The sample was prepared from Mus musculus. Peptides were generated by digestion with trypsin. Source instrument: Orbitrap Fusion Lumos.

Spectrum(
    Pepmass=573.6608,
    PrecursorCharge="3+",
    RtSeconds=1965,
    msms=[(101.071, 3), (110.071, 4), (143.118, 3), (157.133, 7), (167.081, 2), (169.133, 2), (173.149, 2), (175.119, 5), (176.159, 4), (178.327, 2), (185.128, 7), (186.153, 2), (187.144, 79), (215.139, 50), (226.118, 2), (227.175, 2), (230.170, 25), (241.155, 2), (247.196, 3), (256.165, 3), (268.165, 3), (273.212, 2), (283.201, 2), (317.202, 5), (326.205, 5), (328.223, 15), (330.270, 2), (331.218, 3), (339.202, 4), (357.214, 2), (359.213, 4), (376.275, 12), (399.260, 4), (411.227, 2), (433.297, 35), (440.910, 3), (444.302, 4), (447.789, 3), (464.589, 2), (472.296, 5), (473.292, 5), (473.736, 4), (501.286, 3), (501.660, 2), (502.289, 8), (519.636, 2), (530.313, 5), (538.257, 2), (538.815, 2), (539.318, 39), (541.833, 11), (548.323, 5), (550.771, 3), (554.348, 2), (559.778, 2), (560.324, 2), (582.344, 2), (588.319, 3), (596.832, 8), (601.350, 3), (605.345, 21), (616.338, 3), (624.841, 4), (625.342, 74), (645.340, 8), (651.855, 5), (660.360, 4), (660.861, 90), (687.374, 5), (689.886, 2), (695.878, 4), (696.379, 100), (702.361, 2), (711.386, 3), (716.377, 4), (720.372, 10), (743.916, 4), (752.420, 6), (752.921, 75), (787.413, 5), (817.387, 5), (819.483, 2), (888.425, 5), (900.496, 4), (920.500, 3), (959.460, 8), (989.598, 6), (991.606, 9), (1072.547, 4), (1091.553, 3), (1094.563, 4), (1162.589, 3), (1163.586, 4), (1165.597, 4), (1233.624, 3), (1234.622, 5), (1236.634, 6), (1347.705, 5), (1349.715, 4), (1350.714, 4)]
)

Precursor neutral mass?
The value is 1717.961 Da, the product of (m/z − 1.00728) and 3.

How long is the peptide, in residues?
The peptide is 13 residues long.

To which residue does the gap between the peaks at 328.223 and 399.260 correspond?
gap=71.037; residue=alanine (A); residue mass=71.037

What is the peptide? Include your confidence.
#1 TLLAAGDK(tmt)DGDGK(tmt)	near certain

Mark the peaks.
157.133 (internal LA-CO), 185.128 (internal LA), 187.144 (a2+), 215.139 (b2+), 227.175 (internal LL), 230.170 (cleaved tag), 256.165 (internal LAA), 328.223 (b3+), 376.275 (y1+), 399.260 (b4+), 433.297 (y2+), 464.589 (y10+++), 473.292 (internal DK(tmt)), 530.313 (y3-H2O+), 539.318 (y6++), 548.323 (y3+), 588.319 (y4-NH3+), 596.832 (y7++), 601.350 (internal AGDK(tmt)), 605.345 (y4+), 616.338 (y8-H2O++), 625.342 (y8++), 645.340 (internal GDK(tmt)D), 651.855 (y9-H2O++), 660.861 (y9++), 687.374 (y10-H2O++), 696.379 (y10++), 702.361 (y5-H2O+), 720.372 (y5+), 743.916 (y11-H2O++), 752.921 (y11++)